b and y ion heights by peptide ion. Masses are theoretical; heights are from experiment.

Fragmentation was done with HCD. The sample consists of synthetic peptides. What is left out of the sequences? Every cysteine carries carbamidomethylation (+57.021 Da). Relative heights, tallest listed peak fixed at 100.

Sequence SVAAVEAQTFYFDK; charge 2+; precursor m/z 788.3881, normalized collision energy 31
147.113 13 = y1
187.108 71 = b2
258.145 100 = b3
262.140 18 = y2
329.182 71 = b4
409.208 32 = y3
428.250 12 = b5
572.271 40 = y4
719.340 21 = y5
820.388 31 = y6
948.446 27 = y7
1148.526 95 = y9
1247.594 42 = y10
1318.631 25 = y11
1389.668 27 = y12

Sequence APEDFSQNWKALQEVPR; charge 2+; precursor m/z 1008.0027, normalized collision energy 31
169.097 14 = b2
175.119 11 = y1
272.172 84 = y2
298.140 5 = b3
371.240 41 = y3
413.167 28 = b4
500.283 24 = y4
560.235 19 = b5
620.844 5 = y10++
628.341 42 = y5
647.267 5 = b6
728.389 29 = y12++
741.425 46 = y6
775.326 11 = b7
801.923 59 = y13++
812.462 100 = y7
859.436 42 = y14++
889.369 15 = b8
923.958 18 = y15++
940.557 68 = y8
972.484 51 = y16++
1075.448 11 = b9
1126.637 53 = y9
1203.543 5 = b10
1240.680 51 = y10
1274.580 11 = b11
1368.738 19 = y11
1387.664 13 = b12
1455.770 35 = y12
1602.839 6 = y13

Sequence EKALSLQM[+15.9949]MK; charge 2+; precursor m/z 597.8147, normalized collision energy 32
147.113 18 = y1
258.145 26 = b2
278.153 10 = y2
329.182 54 = b3
425.189 28 = y3
442.266 13 = b4
529.298 3 = b5
533.293 28 = y9++
553.247 21 = y4
642.382 1 = b6
666.331 29 = y5
753.363 100 = y6
770.441 3 = b7
866.447 58 = y7
937.485 96 = y8

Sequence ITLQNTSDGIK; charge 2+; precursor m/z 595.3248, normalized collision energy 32
147.113 17 = y1
215.139 65 = b2
260.197 2 = y2
317.218 27 = y3
431.717 12 = y8++
432.245 8 = y4
456.282 2 = b4
488.259 15 = y9++
519.277 18 = y5
538.783 4 = y10++
620.325 26 = y6
734.368 98 = y7
862.427 73 = y8
930.453 2 = b9
975.511 100 = y9
1076.558 50 = y10

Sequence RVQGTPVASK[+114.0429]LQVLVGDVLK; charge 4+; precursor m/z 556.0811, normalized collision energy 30
147.113 7 = y1
192.621 1 = b3++
256.177 4 = b2
260.197 8 = y2
271.656 11 = b5++
315.695 3 = y6++
320.182 8 = b6++
359.265 5 = y3
369.716 4 = b7++
372.237 5 = y7++
384.235 12 = b3
405.235 4 = b8++
441.257 19 = b4
474.292 3 = y4
528.322 2 = y14+++
531.314 49 = y5
542.305 100 = b5
560.673 5 = y15+++
583.344 3 = b16+++
626.362 2 = b11++
630.382 67 = y6
663.411 7 = y11++
690.391 14 = b12++
706.927 15 = y12++
738.426 23 = b7
739.926 16 = b13++
742.446 23 = y13++
743.466 61 = y7
791.980 5 = y14++
796.468 6 = b14++
809.463 12 = b8
840.506 35 = y15++
842.535 28 = y8
896.495 6 = b9
970.593 13 = y9
1083.677 11 = y10

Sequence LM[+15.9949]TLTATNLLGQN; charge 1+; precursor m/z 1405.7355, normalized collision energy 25
261.119 4 = y2
318.141 4 = y3
362.174 3 = b3
431.225 9 = y4
475.258 9 = b4
544.309 8 = y5
576.306 10 = b5
647.343 11 = b6
658.352 21 = y6
748.391 13 = b7
759.400 31 = y7
830.437 16 = y8
862.434 32 = b8
931.484 24 = y9
975.518 100 = b9
1044.568 5 = y10
1088.602 68 = b10
1145.616 19 = y11
1273.682 33 = b12

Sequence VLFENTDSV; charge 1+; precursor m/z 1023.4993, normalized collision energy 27
205.118 9 = y2
213.160 67 = b2
320.145 13 = y3
360.228 60 = b3
421.193 16 = y4
489.271 75 = b4
535.236 75 = y5
603.314 77 = b5
664.278 47 = y6
704.361 73 = b6
811.347 84 = y7
819.388 100 = b7
906.420 53 = b8
924.431 13 = y8

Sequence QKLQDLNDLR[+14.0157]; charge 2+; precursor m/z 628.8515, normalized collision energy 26
189.135 20 = y1
257.161 8 = b2
302.219 68 = y2
370.245 31 = b3
498.303 7 = b4
531.289 20 = y4
564.822 26 = y9++
613.330 6 = b5
644.373 42 = y5
759.400 47 = y6
887.458 61 = y7
955.484 19 = b8
1000.542 100 = y8